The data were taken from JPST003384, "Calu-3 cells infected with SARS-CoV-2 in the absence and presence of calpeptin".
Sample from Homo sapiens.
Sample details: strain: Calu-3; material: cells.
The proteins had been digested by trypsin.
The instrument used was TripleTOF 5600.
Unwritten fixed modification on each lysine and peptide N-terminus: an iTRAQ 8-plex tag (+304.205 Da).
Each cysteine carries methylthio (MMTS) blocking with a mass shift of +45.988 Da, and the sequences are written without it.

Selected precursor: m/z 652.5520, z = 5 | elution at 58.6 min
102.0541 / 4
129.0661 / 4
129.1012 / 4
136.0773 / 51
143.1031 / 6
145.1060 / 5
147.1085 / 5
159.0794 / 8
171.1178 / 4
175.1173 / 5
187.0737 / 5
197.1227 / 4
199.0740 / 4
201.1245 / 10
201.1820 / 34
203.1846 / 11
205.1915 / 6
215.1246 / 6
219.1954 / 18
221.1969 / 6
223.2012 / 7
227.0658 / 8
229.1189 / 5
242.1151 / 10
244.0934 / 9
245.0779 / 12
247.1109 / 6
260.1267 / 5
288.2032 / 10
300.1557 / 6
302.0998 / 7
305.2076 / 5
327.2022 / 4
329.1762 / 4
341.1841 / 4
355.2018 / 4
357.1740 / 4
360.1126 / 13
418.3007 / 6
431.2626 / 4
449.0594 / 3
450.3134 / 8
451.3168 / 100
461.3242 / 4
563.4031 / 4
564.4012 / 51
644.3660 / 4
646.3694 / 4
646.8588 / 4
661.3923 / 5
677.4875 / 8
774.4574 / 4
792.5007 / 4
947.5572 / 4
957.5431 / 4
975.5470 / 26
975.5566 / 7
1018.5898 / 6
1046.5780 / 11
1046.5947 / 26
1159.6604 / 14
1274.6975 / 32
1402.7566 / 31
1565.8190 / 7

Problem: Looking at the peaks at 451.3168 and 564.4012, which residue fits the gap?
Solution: The interval measures 113.0844 and matches leucine or isoleucine (L/I), residue mass 113.0841.

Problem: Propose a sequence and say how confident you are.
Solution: RAEISNAIDQYVTGTIGEDEDLIK, probability 99%

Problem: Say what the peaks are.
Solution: immonium E at 102.0541; immonium Y at 136.0773; internal IS at 201.1245; internal ED-H2O at 227.0658; internal ID at 229.1189; internal DQ at 244.0934; internal ED at 245.0779; internal AID at 300.1557; internal GED at 302.0998; internal IDQ at 357.1740; b5 2+ at 431.2626; y1 at 451.3168; y2 at 564.4012; b3-NH3 at 644.3660; b3 at 661.3923; y3 at 677.4875; y4 at 792.5007; a6 at 947.5572; b6-H2O at 957.5431; b6 at 975.5566; a7 at 1018.5898; b7 at 1046.5947; b8 at 1159.6604; b9 at 1274.6975; b10 at 1402.7566; b11 at 1565.8190

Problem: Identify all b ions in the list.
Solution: b3, b5, b6, b7, b8, b9, b10 and b11.

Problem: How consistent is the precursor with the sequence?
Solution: Calculation gives m/z 652.5521, hence an error of -0.1 ppm.